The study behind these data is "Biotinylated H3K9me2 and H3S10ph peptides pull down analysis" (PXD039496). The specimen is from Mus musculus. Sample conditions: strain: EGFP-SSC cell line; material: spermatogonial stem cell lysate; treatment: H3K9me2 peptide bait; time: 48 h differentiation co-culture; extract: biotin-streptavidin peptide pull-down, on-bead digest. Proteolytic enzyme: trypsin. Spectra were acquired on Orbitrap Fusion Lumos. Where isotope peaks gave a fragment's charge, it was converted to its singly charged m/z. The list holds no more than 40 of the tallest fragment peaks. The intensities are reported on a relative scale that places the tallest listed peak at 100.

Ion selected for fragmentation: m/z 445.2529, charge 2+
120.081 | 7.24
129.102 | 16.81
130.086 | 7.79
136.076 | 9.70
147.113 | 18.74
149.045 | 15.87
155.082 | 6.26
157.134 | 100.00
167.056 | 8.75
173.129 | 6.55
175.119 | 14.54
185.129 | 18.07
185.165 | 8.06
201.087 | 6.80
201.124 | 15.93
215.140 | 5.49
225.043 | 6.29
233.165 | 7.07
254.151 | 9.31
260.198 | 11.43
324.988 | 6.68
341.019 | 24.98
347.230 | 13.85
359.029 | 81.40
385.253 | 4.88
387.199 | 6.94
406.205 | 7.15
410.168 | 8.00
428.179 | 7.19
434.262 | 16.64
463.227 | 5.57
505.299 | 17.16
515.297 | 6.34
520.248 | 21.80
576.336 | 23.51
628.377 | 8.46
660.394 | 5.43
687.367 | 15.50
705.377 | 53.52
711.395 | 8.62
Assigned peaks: 147.113 y1, 260.198 y2, 347.230 y3, 434.262 y4, 505.299 y5, 576.336 y6, 705.377 y7, 185.129 b2, 129.102 y1-H2O, 130.086 y1-NH3, 687.367 y7-H2O, 157.134 a2, 173.129 int(SL-CO), 201.087 int(EA), 201.124 int(SL)
First choice: AIEAASSLK
Conf.: 99%
PTMs: none
Molecular formula: C38H68N10O14
Calculated mass: 888.4916 Da
Intensity explained: 53%
Bonds covered: 7 of 8
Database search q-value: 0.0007
Protein's organism: Mus musculus
Observed mass: 888.491 Da